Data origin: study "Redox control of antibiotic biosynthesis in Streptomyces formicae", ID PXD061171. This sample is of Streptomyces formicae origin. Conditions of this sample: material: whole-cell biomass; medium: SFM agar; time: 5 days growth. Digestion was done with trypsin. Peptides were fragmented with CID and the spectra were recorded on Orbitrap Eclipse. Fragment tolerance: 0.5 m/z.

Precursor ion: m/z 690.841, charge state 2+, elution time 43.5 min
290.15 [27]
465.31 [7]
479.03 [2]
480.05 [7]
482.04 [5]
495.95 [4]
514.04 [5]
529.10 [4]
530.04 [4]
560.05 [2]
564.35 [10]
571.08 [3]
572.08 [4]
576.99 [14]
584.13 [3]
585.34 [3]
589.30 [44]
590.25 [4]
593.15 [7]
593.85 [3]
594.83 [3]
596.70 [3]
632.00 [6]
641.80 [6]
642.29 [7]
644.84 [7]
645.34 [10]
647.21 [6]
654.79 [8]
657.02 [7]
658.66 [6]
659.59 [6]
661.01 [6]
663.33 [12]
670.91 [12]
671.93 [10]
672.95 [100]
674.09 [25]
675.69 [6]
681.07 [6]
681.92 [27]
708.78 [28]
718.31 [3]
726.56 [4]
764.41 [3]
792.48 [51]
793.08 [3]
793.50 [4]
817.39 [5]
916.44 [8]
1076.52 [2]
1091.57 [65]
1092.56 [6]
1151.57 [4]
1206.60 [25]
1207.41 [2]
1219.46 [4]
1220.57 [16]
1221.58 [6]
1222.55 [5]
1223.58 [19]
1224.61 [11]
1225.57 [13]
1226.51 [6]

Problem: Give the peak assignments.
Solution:
m/z 1091.57: b7
m/z 792.48: b4
m/z 589.30: y5
m/z 290.15: y2
m/z 681.92: precursor-H2O++
m/z 1206.60: b8
m/z 663.33: b3
m/z 564.35: b2
m/z 645.34: b3-H2O
m/z 916.44: y8
m/z 465.31: b1
m/z 1092.56: b7 13C
m/z 817.39: y7
m/z 590.25: y5 13C
m/z 718.31: y6
m/z 1207.41: b8 13C

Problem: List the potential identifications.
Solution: (tmtpro)-C(cam)VVEPSDDR (99%)

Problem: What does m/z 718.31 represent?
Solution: You are looking at y6 at m/z 718.31, which corresponds to the last 6 residues (EPSDDR), charge 1+.

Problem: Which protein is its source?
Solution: Leucine--tRNA ligase (leuS, A0A291Q861), residues 454 to 462.

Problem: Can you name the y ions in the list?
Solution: y2, y5, y6, y7 and y8.

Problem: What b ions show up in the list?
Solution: b1, b2, b3, b4, b7 and b8.